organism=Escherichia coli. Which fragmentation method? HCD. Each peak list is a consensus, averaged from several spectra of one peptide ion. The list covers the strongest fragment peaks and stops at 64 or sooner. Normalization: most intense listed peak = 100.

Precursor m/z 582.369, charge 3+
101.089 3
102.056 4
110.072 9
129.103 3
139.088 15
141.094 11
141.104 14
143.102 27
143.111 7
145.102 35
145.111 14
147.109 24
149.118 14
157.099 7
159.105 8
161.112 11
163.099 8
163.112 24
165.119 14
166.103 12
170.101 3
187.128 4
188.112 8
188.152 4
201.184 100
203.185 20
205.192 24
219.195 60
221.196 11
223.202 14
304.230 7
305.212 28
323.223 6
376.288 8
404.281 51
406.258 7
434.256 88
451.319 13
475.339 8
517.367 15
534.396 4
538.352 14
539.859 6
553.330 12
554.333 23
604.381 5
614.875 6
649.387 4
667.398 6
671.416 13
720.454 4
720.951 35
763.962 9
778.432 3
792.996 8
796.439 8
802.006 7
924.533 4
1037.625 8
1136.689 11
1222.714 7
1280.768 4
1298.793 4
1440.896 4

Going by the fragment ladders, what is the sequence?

The neutral mass calculated from the precursor m/z 582.369 and charge 3+ is 1744.085 Da.

y ladder, starting at 19.018 for water plus a proton, read from the C-terminus:
y1 451.319: +432.301 = K(+304.21)
y2 538.352: +87.033 = S
y3 667.398: +129.046 = E
y4 796.439: +129.041 = E
Subtract the last y ion from the whole peptide (MH+): 948.65 = a gap that this step does not resolve

b series | from N-terminus | start H+ (1.007):
b1 404.281: +403.274 = V with the terminal +304.21
b2 517.367: +113.086 = L/I

Between the cleavages of b 517.367 and y 796.439, by the precursor mass: 432.29 = K(+304.21)

With a calculated mass of 1744.086 Da, (+304.21)-VLK(+304.21)EESK(+304.21) is the matched peptide. Note that the steps do not separate L from I.

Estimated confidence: secure
Fragment annotation: 102.056 = E immonium, 305.212 = cleaved tag, 376.288 = a(1)+, 404.281 = b(1)+, 451.319 = y(1)+, 475.339 = b(3)++, 517.367 = b(2)+, 538.352 = y(2)+, 539.859 = b(4)++, 604.381 = b(5)++, 614.875 = y(5)++, 649.387 = y(3)-H2O+, 667.398 = y(3)+, 671.416 = y(6)++, 778.432 = y(4)-H2O+, 796.439 = y(4)+